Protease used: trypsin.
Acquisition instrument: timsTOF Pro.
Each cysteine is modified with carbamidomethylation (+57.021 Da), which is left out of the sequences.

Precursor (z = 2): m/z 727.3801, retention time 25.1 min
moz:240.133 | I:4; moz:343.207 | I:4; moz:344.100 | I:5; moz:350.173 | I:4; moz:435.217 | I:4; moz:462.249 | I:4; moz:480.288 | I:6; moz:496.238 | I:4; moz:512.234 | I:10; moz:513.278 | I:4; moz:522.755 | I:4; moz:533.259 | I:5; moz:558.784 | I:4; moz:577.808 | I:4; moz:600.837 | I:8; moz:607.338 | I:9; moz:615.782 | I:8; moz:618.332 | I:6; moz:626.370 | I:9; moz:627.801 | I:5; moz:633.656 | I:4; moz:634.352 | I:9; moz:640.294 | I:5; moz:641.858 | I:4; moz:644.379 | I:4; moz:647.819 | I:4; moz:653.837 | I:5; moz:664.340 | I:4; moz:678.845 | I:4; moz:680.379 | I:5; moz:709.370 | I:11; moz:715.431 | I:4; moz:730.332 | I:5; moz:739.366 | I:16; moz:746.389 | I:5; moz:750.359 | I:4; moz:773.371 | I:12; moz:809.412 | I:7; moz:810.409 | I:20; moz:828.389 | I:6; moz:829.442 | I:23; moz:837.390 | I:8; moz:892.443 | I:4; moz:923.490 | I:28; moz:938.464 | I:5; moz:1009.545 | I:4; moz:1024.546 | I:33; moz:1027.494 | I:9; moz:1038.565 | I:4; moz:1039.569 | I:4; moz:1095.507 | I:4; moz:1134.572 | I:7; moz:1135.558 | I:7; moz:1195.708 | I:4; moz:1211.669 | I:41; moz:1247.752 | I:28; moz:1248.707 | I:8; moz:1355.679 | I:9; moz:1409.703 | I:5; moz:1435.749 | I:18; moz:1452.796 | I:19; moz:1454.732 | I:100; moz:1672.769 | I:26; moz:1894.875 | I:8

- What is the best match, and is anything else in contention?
  STLQTLAVQYSDK (confidence 99%)

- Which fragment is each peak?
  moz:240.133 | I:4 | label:unassigned; moz:343.207 | I:4 | label:unassigned; moz:344.100 | I:5 | label:unassigned; moz:350.173 | I:4 | label:unassigned; moz:435.217 | I:4 | label:unassigned; moz:462.249 | I:4 | label:y8²⁺; moz:480.288 | I:6 | label:unassigned; moz:496.238 | I:4 | label:unassigned; moz:512.234 | I:10 | label:y4; moz:513.278 | I:4 | label:b5-H2O; moz:522.755 | I:4 | label:unassigned; moz:533.259 | I:5 | label:unassigned; moz:558.784 | I:4 | label:unassigned; moz:577.808 | I:4 | label:unassigned; moz:600.837 | I:8 | label:unassigned; moz:607.338 | I:9 | label:unassigned; moz:615.782 | I:8 | label:unassigned; moz:618.332 | I:6 | label:unassigned; moz:626.370 | I:9 | label:unassigned; moz:627.801 | I:5 | label:unassigned; moz:633.656 | I:4 | label:unassigned; moz:634.352 | I:9 | label:unassigned; moz:640.294 | I:5 | label:y5; moz:641.858 | I:4 | label:unassigned; moz:644.379 | I:4 | label:unassigned; moz:647.819 | I:4 | label:unassigned; moz:653.837 | I:5 | label:unassigned; moz:664.340 | I:4 | label:unassigned; moz:678.845 | I:4 | label:unassigned; moz:680.379 | I:5 | label:unassigned; moz:709.370 | I:11 | label:unassigned; moz:715.431 | I:4 | label:unassigned; moz:730.332 | I:5 | label:unassigned; moz:739.366 | I:16 | label:y6; moz:746.389 | I:5 | label:unassigned; moz:750.359 | I:4 | label:unassigned; moz:773.371 | I:12 | label:unassigned; moz:809.412 | I:7 | label:unassigned; moz:810.409 | I:20 | label:y7; moz:828.389 | I:6 | label:unassigned; moz:829.442 | I:23 | label:unassigned; moz:837.390 | I:8 | label:unassigned; moz:892.443 | I:4 | label:unassigned; moz:923.490 | I:28 | label:y8; moz:938.464 | I:5 | label:unassigned; moz:1009.545 | I:4 | label:unassigned; moz:1024.546 | I:33 | label:y9; moz:1027.494 | I:9 | label:unassigned; moz:1038.565 | I:4 | label:unassigned; moz:1039.569 | I:4 | label:unassigned; moz:1095.507 | I:4 | label:unassigned; moz:1134.572 | I:7 | label:y10-H2O; moz:1135.558 | I:7 | label:y10-NH3; moz:1195.708 | I:4 | label:unassigned; moz:1211.669 | I:41 | label:unassigned; moz:1247.752 | I:28 | label:unassigned; moz:1248.707 | I:8 | label:unassigned; moz:1355.679 | I:9 | label:unassigned; moz:1409.703 | I:5 | label:unassigned; moz:1435.749 | I:18 | label:unassigned; moz:1452.796 | I:19 | label:unassigned; moz:1454.732 | I:100 | label:unassigned; moz:1672.769 | I:26 | label:unassigned; moz:1894.875 | I:8 | label:unassigned

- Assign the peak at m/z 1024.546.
  The identity of the m/z 1024.546 peak is y9: the last 9 residues (TLAVQYSDK), charge 1+.